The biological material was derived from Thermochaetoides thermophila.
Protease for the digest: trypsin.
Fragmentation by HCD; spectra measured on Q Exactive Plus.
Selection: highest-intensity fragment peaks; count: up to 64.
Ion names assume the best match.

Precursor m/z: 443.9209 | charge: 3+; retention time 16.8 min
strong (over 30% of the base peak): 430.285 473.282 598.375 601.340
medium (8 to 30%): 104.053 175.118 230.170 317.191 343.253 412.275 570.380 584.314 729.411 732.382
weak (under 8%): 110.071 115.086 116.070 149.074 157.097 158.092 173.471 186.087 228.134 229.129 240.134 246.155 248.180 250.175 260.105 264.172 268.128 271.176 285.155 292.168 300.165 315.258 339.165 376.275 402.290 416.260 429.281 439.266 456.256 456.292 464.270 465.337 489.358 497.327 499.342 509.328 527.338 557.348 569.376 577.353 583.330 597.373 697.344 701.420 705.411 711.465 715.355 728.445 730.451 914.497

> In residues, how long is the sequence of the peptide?
Residues: 11.

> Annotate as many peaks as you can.
598.375 b4 | 473.282 y5 | 430.285 b2 | 601.340 y6 | 570.380 a4 | 104.053 imm(M) | 584.314 y6-NH3 | 175.118 y1 | 729.411 b5 | 317.191 y3 | 343.253 b1 | 230.170 intact tag | 412.275 b2-H2O | 732.382 y7 | 416.260 y4 | 701.420 a5 | 158.092 y1-NH3 | 300.165 y3-NH3 | 229.129 y2-NH3 | 315.258 a1 | 246.155 y2 | 228.134 int GVA | 402.290 a2 | 527.338 b3 | 509.328 b3-H2O | 499.342 a3 | 260.105 int MQ | 914.497 b7 | 157.097 int GV | 715.355 y7-NH3 | 285.155 int QGV | 456.256 y5-NH3 | 186.087 int QG

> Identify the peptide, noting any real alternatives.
{"[+229.1629]-LSPAMQGVAAR": "near certain, 99%"}

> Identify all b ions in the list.
b1, b2, b3, b4, b5 and b7.

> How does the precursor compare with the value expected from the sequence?
Since the calculated m/z is 443.9219, the error works out to -2.2 ppm.